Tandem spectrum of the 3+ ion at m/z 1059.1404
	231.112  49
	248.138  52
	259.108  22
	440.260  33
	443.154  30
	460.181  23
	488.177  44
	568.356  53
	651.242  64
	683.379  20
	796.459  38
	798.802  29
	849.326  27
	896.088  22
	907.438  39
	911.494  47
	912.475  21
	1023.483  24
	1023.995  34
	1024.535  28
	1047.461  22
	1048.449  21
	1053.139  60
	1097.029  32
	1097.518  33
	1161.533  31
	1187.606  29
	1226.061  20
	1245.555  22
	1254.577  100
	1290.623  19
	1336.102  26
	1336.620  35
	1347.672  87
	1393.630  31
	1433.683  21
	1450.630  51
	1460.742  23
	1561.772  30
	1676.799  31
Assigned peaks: y4 440.260; y5 568.356; y6 683.379; y7 796.459; y8 911.494; y11 1290.623; y12 1347.672; y13 1460.742; y14 1561.772; y15 1676.799; y16^2+ 907.438; y18^2+ 1023.483; y19^2+ 1097.029; y20^2+ 1161.533; y21^2+ 1226.061; y22^2+ 1254.577; y23^2+ 1336.102; y25^2+ 1450.630; y22-H2O^2+ 1245.555; b2-NH3 259.108; b4-NH3 488.177; b5-NH3 651.242; b13-H2O^2+ 798.802; b14-H2O^2+ 849.326; a2 248.138; p-H2O^3+ 1053.139
Sequence: QFDNYGEEFTMHDTIGCYLDIDKGHVK (very strong)
PTMs: none
Formula: C140H203N35O46S2
Monoisotopic mass: 3174.4063 Da
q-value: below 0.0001
Source protein: ATP-dependent RNA helicase DDX1 (Ddx1, Q91VR5)

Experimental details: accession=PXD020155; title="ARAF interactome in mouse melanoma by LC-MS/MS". Sample organism: Mus musculus. Recorded for this sample: strain: NRAS-mutated mouse melanoma cells; material: cultured melanoma cells; medium: HAM F-12 with 10% fetal bovine serum; extract: anti-ARAF immunoprecipitation, on-bead tryptic digest. The peptides result from digestion with trypsin. Which instrument and fragmentation? Q Exactive HF-X and HCD.